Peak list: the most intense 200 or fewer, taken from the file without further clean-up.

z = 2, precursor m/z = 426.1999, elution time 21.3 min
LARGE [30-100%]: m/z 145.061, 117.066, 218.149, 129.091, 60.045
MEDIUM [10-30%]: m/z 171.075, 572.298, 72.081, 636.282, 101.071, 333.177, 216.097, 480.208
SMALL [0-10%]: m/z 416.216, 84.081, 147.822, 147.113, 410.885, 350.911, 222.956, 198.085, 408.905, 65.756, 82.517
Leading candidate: SGAGVM[+15.9949]DAK (99%)
Protein: Elongation factor Ts (tsf, Q04HW4)
Labelled peaks: a(1) = 60.045, immonium V = 72.081, immonium K-NH3 = 84.081, a(2) = 117.066, b(2) = 145.061, y(1) = 147.113, b(3)-H2O = 198.085, b(3) = 216.097, y(2) = 218.149, y(3) = 333.177, y(4)-CH4SO = 416.216, y(4) = 480.208

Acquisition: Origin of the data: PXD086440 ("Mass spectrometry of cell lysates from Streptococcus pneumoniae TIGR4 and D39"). Species in the dataset: Streptococcus pneumoniae TIGR4 and Streptococcus pneumoniae D39. The proteins were cleaved with trypsin. Acquisition was done on Q Exactive HF.